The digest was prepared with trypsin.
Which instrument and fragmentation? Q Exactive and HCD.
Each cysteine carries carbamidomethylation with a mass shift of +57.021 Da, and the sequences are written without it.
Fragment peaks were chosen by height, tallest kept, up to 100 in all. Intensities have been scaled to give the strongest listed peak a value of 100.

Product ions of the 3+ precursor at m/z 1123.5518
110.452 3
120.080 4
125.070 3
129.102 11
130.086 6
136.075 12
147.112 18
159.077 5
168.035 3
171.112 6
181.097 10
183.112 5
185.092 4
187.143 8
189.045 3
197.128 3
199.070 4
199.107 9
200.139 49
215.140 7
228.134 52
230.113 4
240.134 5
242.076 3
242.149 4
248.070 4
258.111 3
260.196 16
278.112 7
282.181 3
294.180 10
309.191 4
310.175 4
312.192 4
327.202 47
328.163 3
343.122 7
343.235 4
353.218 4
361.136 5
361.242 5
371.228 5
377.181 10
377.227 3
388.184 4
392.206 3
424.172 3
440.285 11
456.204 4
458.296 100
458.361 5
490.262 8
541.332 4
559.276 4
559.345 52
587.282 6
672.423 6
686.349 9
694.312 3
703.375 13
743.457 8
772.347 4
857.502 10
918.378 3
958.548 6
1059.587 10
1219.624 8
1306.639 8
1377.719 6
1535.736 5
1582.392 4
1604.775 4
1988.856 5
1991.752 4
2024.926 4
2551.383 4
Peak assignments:
* 147.112 = y1 +K
* 260.196 = y2 +L
* 361.242 = y3 +T
* 458.296 = y4 +P
* 559.345 = y5 +T
* 672.423 = y6 +I
* 743.457 = y7 +A
* 857.502 = y8 +N
* 958.548 = y9 +T
* 1059.587 = y10 +T
* 1219.624 = y11 +C
* 1306.639 = y12 +S
* 1377.719 = y13 +A
* 1535.736 = y15 +SA
* 228.134 = b2 +NI
* 327.202 = b3 +V
* 490.262 = b4 +Y
* 703.375 = b6 +NV
* 129.102 = y1-H2O
* 130.086 = y1-NH3
* 343.235 = y3-H2O
* 440.285 = y4-H2O
* 541.332 = y5-H2O
* 309.191 = b3-H2O
* 310.175 = b3-NH3
* 587.282 = b5-NH3
* 686.349 = b6-NH3
* 200.139 = a2
* 159.077 = int SA
* 171.112 = int IG
* 181.097 = int TP-H2O
* 187.143 = int TI-CO
* 197.128 = int TI-H2O
* 199.107 = int TP
* 215.140 = int TI
* 230.113 = int SAA
* 248.070 = int SC
* 278.112 = int YN
* 294.180 = int ITP-H2O
* 312.192 = int ITP
* 361.136 = int GSDT
* 371.228 = int IVSA
* 377.181 = int VYN
* 136.075 = imm Y
Hits:
  NIVYNVNDDTIGSDTIVSAASCTTNAITPTLK: almost certain
PTMs: only the fixed ones; Elemental formula: C142H234N38O54S; Monoisotopic mass: 3367.6453 Da; Error: -3.5 ppm; Bonds covered: 18 of 31